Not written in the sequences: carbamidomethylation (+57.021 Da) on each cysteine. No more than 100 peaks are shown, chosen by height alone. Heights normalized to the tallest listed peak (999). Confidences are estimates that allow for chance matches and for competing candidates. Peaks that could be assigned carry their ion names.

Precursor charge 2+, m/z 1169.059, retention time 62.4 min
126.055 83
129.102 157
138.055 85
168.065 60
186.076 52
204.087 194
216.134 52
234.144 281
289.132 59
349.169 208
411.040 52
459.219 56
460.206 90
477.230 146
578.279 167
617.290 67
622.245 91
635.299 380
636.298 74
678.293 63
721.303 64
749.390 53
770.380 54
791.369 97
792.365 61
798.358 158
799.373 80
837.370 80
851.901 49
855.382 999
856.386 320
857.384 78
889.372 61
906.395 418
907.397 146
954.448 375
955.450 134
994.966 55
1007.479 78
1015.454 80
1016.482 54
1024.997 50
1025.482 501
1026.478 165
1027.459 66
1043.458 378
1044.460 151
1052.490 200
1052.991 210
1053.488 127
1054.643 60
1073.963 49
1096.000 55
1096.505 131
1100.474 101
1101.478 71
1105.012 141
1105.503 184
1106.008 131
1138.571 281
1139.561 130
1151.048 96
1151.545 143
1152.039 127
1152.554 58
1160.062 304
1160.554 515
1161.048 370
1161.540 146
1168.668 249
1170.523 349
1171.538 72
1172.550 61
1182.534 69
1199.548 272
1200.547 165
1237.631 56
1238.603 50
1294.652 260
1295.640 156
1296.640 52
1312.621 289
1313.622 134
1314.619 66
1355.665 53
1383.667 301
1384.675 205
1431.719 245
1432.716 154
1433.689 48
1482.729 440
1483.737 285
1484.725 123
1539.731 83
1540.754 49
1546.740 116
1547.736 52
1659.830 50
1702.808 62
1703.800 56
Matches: no peptide assigned
Neutral mass: 2336.103 Da

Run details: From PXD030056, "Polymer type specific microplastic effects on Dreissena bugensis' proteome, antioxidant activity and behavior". Species sampled: Dreissena rostriformis bugensis. Experimental condition: material: digestive gland. Proteolysis was carried out with trypsin. Instrument of acquisition: Q Exactive HF-X.